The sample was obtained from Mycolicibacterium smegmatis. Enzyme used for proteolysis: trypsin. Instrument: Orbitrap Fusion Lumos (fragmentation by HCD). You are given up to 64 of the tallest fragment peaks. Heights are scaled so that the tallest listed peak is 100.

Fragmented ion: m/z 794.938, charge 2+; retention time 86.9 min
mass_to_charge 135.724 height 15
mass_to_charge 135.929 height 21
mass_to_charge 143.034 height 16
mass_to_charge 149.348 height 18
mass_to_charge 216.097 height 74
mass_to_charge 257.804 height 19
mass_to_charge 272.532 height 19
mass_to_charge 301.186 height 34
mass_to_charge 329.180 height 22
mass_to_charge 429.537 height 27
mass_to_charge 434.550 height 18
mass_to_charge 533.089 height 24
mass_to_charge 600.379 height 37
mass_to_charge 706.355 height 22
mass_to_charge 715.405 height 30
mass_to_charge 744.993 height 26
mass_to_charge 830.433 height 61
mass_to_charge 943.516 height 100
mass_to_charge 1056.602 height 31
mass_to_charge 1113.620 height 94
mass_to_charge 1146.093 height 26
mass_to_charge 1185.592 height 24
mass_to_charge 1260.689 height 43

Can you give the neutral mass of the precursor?
The expression (m/z − 1.00728) × 2 evaluates to 1587.861 Da.

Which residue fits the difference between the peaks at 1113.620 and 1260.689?
The interval measures 147.069 and matches phenylalanine (F), residue mass 147.068.

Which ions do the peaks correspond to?
600.379 -> y6, 715.405 -> y7 +D, 830.433 -> y8 +D, 943.516 -> y9 +L, 1056.602 -> y10 +L, 1113.620 -> y11 +G, 1260.689 -> y12 +F, 216.097 -> b3 +SAG, 329.180 -> b4 +L, 301.186 -> a4

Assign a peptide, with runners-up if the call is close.
SAGLFGLLDDVAALAR
How sure: 99%

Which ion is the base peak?
The ion observed at m/z 943.516 is y9. It represents the last 9 residues (LDDVAALAR), charge 1+.

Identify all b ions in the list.
b3 and b4.

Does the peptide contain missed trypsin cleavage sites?
Zero.

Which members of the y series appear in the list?
y6, y7, y8, y9, y10, y11 and y12.